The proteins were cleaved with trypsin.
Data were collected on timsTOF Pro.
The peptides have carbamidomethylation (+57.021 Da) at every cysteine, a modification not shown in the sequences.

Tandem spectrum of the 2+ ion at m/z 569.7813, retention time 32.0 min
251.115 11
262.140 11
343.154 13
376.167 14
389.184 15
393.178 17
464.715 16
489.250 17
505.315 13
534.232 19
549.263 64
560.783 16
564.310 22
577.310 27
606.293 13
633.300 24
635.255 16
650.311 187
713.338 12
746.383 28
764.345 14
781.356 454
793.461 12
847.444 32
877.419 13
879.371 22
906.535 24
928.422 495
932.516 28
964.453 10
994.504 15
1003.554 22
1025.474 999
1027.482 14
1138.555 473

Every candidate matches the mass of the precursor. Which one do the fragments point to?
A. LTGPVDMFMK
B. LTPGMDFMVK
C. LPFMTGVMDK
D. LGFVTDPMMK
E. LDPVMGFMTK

Answer: C
The b and y ion matches total 1 for A, 1 for B, 11 for C, 1 for D and 1 for E.

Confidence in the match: high
Explained peaks: 262.140 is y2; 376.167 is int PFM; 389.184 is int MTGV; 393.178 is y3; 464.715 is y8++; 489.250 is b4; 534.232 is int PFMTG; 549.263 is y5; 560.783 is prec-H2O++; 633.300 is int PFMTGV; 650.311 is y6; 746.383 is b7; 781.356 is y7; 877.419 is b8; 928.422 is y8; 1025.474 is y9; 1138.555 is prec